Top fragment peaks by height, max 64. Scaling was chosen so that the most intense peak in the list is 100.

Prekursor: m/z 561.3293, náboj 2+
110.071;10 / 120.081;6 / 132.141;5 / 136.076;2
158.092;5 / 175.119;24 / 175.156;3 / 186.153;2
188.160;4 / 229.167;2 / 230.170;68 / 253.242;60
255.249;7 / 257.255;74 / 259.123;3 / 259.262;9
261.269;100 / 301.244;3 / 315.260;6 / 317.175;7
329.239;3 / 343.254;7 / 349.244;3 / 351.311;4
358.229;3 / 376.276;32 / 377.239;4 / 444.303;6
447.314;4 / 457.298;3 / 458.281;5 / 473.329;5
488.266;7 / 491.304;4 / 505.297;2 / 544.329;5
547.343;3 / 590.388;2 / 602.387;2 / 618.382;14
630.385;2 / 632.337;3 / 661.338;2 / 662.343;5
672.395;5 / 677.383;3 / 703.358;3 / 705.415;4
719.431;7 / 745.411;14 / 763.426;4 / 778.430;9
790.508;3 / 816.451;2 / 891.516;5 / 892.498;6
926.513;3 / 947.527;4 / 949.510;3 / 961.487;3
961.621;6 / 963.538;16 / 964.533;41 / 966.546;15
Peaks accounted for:
m/z 175.119: y1
m/z 632.337: y6
m/z 377.239: b1
m/z 547.343: b3
m/z 618.382: b4
m/z 719.431: b5
m/z 158.092: y1-17
m/z 349.244: a1
m/z 590.388: a4
m/z 120.081: imm(F)
m/z 230.170: intact tag
Possible identities:
1. [TMT6plex]-FIGATLDR	90%
Mods: a TMT 6/10/11-plex tag on the N-terminus; Formula: C48[13C]4H85N12[15N]O14; Calculated monoisotopic mass: 1120.6443 Da; Mass error: -0.3 ppm; Matched intensity: 20%; Bond coverage: 6 of 7; Order taken from the database: L6-D7

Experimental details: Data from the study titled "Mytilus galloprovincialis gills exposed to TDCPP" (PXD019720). Taxon: Mytilus galloprovincialis. Recorded for this sample: run type: fraction series; material: gills; mixed conditions: control, solvent control (acetone) and TDCPP 10 µg/L at 7 and 28 days; extract: high pH reversed-phase peptide fraction; fraction: fraction 6. Enzyme: trypsin. Acquired on LTQ Orbitrap Elite.